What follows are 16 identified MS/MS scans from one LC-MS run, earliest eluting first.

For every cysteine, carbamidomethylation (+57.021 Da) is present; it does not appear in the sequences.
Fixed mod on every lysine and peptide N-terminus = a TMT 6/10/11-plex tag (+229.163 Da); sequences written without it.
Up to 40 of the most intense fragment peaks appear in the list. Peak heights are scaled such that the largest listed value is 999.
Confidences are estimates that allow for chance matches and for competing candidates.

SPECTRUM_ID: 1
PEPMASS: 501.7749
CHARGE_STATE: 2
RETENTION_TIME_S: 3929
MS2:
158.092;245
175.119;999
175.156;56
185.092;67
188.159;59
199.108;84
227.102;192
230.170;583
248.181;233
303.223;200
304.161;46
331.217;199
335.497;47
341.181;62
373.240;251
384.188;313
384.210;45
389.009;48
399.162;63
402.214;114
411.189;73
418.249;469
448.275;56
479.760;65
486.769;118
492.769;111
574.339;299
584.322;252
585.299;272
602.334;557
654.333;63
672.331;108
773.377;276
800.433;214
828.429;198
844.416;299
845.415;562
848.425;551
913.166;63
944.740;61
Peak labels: y1 +R (175.119); y2 +E (304.161); y5 +PSP (585.299); y6 +S (672.331); b1 +T (331.217); b2 +S (418.249); b4 +PS (602.334); b6 +PE (828.429); y1-NH3 (158.092); y3-NH3 (384.188); b4-H2O (584.322); a1 (303.223); a4 (574.339); a6 (800.433); precursor-H2O²⁺ (492.769); SP internal (185.092); PE-CO internal (199.108); PE internal (227.102); PSPE internal (411.189); whole tag (230.170)
First choice: TSPSPER (prob. 95%)
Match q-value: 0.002

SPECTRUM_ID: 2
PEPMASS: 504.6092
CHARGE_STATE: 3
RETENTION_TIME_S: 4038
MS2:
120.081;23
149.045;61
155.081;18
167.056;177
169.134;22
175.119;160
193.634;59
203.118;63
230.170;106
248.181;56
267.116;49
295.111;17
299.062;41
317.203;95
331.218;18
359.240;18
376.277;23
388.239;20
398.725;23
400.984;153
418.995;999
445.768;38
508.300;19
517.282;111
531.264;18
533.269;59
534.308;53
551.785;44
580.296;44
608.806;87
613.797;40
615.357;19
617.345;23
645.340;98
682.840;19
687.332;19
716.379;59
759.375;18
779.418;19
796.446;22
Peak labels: y1 +R (175.119); y7 (796.446); y7²⁺ (398.725); b1 +T (331.218); b2 +G (388.239); b3 +E (517.282); b4 +Q (645.340); b5 +A (716.379); y4-NH3 (508.300); y7-NH3 (779.418); a4 (617.345); whole tag (230.170)
First choice: TGEQAPSSPPRR (prob. 99%)
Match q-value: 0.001

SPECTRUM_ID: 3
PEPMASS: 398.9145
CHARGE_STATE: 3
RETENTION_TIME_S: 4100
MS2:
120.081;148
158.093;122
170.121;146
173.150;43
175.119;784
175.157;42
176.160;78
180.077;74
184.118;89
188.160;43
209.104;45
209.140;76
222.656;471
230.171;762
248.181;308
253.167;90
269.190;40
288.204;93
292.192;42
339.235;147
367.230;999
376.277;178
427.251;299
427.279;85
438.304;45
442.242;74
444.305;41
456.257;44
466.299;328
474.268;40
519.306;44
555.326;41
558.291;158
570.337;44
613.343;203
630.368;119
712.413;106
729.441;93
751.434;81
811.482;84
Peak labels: y1 +R (175.119); y3 +IR (444.305); y3²⁺ (222.656); y5 +GE (630.368); y6 +V (729.441); b1 +H (367.230); b1²⁺ (184.118); b2 +V (466.299); b5 +VGE (751.434); y1-NH3 (158.093); y3-NH3 (427.279); y5-NH3 (613.343); y6-NH3 (712.413); y7-NH3 (811.482); a1 (339.235); a2 (438.304); GEIR internal (456.257); whole tag (230.171)
First choice: HVVGEIRR (prob. 99%)
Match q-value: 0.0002

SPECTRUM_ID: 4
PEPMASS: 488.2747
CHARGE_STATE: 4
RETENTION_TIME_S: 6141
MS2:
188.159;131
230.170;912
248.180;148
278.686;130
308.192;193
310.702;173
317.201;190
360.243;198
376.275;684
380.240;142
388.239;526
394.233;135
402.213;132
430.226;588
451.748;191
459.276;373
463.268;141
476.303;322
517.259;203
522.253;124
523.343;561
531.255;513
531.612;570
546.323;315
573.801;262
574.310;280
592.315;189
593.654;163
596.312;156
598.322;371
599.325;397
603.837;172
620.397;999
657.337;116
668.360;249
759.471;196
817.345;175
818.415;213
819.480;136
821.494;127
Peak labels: y1 +K (376.275); y2 +F (523.343); y3 +P (620.397); y3²⁺ (310.702); y7²⁺ (546.323); y8²⁺ +D (603.837); y9²⁺ +E (668.360); b1 +S (317.201); b2 +A (388.239); b3 +A (459.276); b4²⁺ +R (308.192); b6²⁺ +ED (430.226); b8²⁺ +DS (531.255); y4-NH3 (759.471); y4-NH3²⁺ (380.240); b8-H2O²⁺ (522.253); b10-NH3²⁺ (657.337); a2 (360.243); whole tag (230.170)
First choice: SAAREDDSIRPFK (prob. 99%)
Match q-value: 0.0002

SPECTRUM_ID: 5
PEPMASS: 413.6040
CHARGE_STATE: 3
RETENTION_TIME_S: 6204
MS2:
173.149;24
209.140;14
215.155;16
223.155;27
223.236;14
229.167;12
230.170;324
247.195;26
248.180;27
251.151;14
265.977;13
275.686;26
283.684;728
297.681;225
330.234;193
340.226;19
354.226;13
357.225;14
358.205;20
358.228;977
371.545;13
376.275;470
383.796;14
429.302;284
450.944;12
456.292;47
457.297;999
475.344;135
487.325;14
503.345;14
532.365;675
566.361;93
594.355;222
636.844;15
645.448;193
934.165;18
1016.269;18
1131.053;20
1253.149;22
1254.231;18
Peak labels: y1 +K (376.275); y2 +V (475.344); y3 +G (532.365); y4 +L (645.448); b1 +Q (358.228); b2 +V (457.297); b3 +H (594.355); b3²⁺ (297.681); b4²⁺ +L (354.226); a1 (330.234); a2 (429.302); a3 (566.361); HL-CO internal (223.155); HL internal (251.151); whole tag (230.170)
First choice: QVHLGVK (prob. 99%)
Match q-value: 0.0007

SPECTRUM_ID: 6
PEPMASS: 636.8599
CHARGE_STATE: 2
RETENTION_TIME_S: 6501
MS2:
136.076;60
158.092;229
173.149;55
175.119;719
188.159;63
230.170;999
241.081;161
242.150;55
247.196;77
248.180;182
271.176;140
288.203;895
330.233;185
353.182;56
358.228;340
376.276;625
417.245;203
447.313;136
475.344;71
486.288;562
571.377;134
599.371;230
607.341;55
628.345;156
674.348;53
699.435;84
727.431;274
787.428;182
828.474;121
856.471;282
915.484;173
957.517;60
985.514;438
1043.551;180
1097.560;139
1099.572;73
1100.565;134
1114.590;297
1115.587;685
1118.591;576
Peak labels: y1 +R (175.119); y2 +L (288.203); y3 +E (417.245); y5 +QE (674.348); y6 +L (787.428); y7 +Q (915.484); b1 +Q (358.228); b2 +Q (486.288); b3 +L (599.371); b4 +Q (727.431); b5 +E (856.471); b6 +E (985.514); y1-NH3 (158.092); y2-NH3 (271.176); a1 (330.233); a3 (571.377); a4 (699.435); a5 (828.474); a6 (957.517); precursor-NH3²⁺ (628.345); QL internal (242.150); whole tag (230.170)
First choice: QQLQEELR (prob. 99%)
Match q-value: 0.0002

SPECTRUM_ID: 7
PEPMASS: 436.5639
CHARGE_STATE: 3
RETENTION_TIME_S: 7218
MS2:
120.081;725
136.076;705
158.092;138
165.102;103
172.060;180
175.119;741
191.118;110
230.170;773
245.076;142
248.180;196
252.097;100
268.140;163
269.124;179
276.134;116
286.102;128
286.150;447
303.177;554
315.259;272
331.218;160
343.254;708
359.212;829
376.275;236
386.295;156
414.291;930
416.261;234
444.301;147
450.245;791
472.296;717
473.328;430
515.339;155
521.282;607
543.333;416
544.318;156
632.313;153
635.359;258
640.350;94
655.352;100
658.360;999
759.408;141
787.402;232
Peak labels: y1 +R (175.119); y2 +Q (303.177); y3 +F (450.245); y4 +A (521.282); b1 +L (343.254); b2 +A (414.291); b3 +E (543.333); b4 +D (658.360); b5 +E (787.402); y1-NH3 (158.092); y2-NH3 (286.150); y5-H2O (632.313); b4-H2O (640.350); a1 (315.259); a2 (386.295); a3 (515.339); a5 (759.408); ED internal (245.076); FQ internal (276.134); imm F (120.081); whole tag (230.170)
First choice: LAEDEAFQR (prob. 99%)
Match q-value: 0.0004

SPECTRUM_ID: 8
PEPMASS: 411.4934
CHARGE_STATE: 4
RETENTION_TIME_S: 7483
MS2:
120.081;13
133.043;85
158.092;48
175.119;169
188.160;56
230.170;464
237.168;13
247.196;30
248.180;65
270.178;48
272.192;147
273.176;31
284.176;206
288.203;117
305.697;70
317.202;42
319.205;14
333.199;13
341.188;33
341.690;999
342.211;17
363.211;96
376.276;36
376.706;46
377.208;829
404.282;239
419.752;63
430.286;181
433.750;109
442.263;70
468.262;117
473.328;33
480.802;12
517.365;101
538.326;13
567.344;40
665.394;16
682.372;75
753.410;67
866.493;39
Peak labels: y1 +R (175.119); y2 +L (288.203); b1 +S (317.202); b4 +FFA (682.372); b5 +A (753.410); b6 +L (866.493); y1-NH3 (158.092); imm F (120.081); whole tag (230.170)
First choice: SFFAALVAAFTLR (prob. 90%)
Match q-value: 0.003

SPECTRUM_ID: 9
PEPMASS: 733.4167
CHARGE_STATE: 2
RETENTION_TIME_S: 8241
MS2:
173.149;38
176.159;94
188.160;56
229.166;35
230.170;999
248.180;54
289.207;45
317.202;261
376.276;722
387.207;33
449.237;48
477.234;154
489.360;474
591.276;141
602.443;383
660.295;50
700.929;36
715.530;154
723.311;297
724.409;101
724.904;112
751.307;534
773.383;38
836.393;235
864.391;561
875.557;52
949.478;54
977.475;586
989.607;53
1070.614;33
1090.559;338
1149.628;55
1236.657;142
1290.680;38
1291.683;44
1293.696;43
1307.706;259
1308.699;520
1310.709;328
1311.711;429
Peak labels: y1 +K (376.276); y2 +L (489.360); y3 +L (602.443); y4 +L (715.530); y5 +C (875.557); y6 +N (989.607); y7 +C (1149.628); b1 +S (317.202); b2 +C (477.234); b3 +N (591.276); b4 +C (751.307); b5 +L (864.391); b6 +L (977.475); b7 +L (1090.559); a1 (289.207); a2 (449.237); a4 (723.311); a5 (836.393); a6 (949.478); precursor-H2O²⁺ (724.409); precursor-NH3²⁺ (724.904); CLL internal (387.207); whole tag (230.170)
First choice: SCNCLLLK (prob. 99%)
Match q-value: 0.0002

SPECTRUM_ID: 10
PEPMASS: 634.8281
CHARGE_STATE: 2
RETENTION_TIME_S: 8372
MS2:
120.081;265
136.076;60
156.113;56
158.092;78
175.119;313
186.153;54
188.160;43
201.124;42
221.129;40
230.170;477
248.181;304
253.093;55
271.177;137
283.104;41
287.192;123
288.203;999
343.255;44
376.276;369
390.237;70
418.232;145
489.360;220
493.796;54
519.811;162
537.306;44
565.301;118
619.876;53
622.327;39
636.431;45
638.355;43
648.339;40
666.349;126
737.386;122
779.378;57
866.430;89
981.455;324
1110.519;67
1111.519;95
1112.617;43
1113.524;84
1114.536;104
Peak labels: y1 +R (175.119); y2 +L (288.203); b1 +G (287.192); b2 +M (418.232); b3 +F (565.301); b4 +T (666.349); b5 +A (737.386); b6 +E (866.430); b7 +D (981.455); y1-NH3 (158.092); y2-NH3 (271.177); b4-H2O (648.339); a2 (390.237); a3 (537.306); a4 (638.355); imm F (120.081); whole tag (230.170)
First choice: GMFTAEDLR (prob. 99%)
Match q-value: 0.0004

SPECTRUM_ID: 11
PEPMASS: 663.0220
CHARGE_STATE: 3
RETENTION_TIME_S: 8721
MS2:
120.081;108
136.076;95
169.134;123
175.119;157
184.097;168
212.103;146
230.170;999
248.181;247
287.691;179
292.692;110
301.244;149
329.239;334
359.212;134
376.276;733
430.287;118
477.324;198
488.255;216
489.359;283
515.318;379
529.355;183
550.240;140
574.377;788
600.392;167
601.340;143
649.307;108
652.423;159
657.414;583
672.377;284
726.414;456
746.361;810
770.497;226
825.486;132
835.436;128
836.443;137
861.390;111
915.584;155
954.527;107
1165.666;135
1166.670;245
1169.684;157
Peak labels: y1 +K (376.276); y2 +T (477.324); y3 +P (574.377); y3²⁺ (287.691); b1 +V (329.239); b2 +W (515.318); b4 +PN (726.414); b5 +V (825.486); b6 +E (954.527); a1 (301.244); whole tag (230.170)
First choice: VWPNVEADGSEPTK (prob. 99%)
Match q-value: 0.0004

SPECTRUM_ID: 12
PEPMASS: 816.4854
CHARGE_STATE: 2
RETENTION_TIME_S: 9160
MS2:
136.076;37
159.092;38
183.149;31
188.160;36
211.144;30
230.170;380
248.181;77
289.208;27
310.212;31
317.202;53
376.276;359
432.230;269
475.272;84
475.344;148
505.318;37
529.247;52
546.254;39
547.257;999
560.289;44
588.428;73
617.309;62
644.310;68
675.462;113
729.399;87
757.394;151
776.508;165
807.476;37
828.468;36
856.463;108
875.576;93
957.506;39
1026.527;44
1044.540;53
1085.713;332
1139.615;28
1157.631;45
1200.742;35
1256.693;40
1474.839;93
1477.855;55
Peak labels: y1 +K (376.276); y2 +V (475.344); y3 +L (588.428); y4 +S (675.462); y5 +T (776.508); y6 +V (875.576); y8 +PI (1085.713); y9 +D (1200.742); b1 +S (317.202); b2 +D (432.230); b3 +D (547.257); b4 +P (644.310); b5 +I (757.394); b6 +V (856.463); b7 +T (957.506); b8 +S (1044.540); b9 +L (1157.631); b10 +V (1256.693); b3-H2O (529.247); b8-H2O (1026.527); b9-H2O (1139.615); a1 (289.208); a5 (729.399); a6 (828.468); precursor-H2O²⁺ (807.476); PI-CO internal (183.149); PI internal (211.144); PIV internal (310.212); whole tag (230.170)
First choice: SDDPIVTSLVK (prob. 99%)
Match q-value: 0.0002

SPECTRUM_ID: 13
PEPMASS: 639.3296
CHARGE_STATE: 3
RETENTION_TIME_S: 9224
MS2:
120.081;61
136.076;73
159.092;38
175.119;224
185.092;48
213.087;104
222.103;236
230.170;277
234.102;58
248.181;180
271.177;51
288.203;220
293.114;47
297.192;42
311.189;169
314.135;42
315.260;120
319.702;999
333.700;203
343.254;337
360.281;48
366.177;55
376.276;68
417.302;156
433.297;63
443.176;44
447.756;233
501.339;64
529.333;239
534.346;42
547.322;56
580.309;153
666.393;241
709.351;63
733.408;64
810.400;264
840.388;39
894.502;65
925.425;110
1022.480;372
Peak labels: y1 +R (175.119); y2 +I (288.203); y4 +YE (580.309); y5 +E (709.351); y6 +T (810.400); y7 +D (925.425); y8 +P (1022.480); b1 +L (343.254); b2 +W (529.333); b3 +H (666.393); b3²⁺ (333.700); b5 +LD (894.502); b5²⁺ (447.756); y2-NH3 (271.177); a1 (315.260); a2 (501.339); DP-CO internal (185.092); DP internal (213.087); EY internal (293.114); PDT internal (314.135); HLD internal (366.177); PDTE internal (443.176); imm Y (136.076); imm W (159.092); whole tag (230.170)
First choice: LWHLDPDTEYEIR (prob. 99%)
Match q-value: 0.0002

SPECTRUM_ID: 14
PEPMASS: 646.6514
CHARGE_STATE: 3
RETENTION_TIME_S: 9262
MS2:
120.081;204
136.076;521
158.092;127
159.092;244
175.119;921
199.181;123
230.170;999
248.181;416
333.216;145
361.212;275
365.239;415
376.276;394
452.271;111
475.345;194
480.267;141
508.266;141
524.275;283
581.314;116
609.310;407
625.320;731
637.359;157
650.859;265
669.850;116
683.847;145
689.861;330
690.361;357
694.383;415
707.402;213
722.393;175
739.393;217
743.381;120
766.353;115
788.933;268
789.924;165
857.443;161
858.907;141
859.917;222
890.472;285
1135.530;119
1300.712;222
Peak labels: y1 +R (175.119); y3 +FW (508.266); y5 +EE (766.353); b2 +SY (480.267); b3 +E (609.310); b4 +I (722.393); y1-NH3 (158.092); a2 (452.271); a3 (581.314); precursor-CH4SO³⁺ (625.320); imm F (120.081); imm Y (136.076); imm W (159.092); whole tag (230.170)
First choice: SYEIM[Oxidation]FREEFWR (prob. 99%)
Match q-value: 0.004

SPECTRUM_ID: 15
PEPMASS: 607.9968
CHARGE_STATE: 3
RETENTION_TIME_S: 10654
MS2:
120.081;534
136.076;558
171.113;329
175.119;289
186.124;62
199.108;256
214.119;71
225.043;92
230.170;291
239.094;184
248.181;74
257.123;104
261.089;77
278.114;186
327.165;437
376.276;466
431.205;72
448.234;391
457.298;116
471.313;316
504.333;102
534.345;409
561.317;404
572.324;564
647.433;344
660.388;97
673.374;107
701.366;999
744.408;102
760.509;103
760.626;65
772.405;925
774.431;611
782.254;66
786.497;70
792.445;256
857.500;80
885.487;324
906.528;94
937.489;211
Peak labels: y1 +R (175.119); y4 +AMA (448.234); y5 +I (561.317); y6 +V (660.388); y7 +N (774.431); y8 +Y (937.489); b3 +GGL (457.298); b4 +D (572.324); b5 +E (701.366); b6 +A (772.405); b7 +L (885.487); y4-NH3 (431.205); a5 (673.374); a6 (744.408); GL internal (171.113); NV-CO internal (186.124); NV internal (214.119); YN internal (278.114); imm Y (136.076); whole tag (230.170)
First choice: GGLDEALYNVIAMAR (prob. 99%)
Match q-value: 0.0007

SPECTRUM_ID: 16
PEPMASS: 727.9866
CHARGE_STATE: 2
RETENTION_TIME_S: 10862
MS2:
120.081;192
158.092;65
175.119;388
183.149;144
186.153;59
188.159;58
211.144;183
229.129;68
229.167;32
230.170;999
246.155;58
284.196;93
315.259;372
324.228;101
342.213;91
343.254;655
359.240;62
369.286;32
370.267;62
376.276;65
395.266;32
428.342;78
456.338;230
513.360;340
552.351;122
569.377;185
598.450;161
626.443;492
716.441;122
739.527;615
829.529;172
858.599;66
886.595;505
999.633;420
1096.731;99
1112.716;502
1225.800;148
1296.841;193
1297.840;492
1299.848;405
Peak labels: y1 +R (175.119); y2 +A (246.155); y3 +L (359.240); y5 +PL (569.377); y6 +F (716.441); y7 +L (829.529); y9 +GL (999.633); y10 +L (1112.716); b1 +L (343.254); b2 +L (456.338); b3 +G (513.360); b4 +L (626.443); b5 +L (739.527); b6 +F (886.595); b8 +PL (1096.731); y1-NH3 (158.092); y2-NH3 (229.129); y3-NH3 (342.213); y5-NH3 (552.351); a1 (315.259); a2 (428.342); a4 (598.450); a6 (858.599); PL-CO internal (183.149); PL internal (211.144); LGL internal (284.196); PLL internal (324.228); PLLA internal (395.266); imm F (120.081); whole tag (230.170)
First choice: LLGLLFPLLAR (prob. 99%)
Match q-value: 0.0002

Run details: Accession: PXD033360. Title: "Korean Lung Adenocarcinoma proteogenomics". The material is from Homo sapiens. Recorded for this sample: material: lung tissue; clinical group: never-smoker lung adenocarcinoma without EGFR or ALK alteration; extract: tryptic peptides, high-pH reversed-phase fraction, global proteome; fraction: 16. Cleavage enzyme: trypsin. Note that the data were acquired on Q Exactive with HCD fragmentation.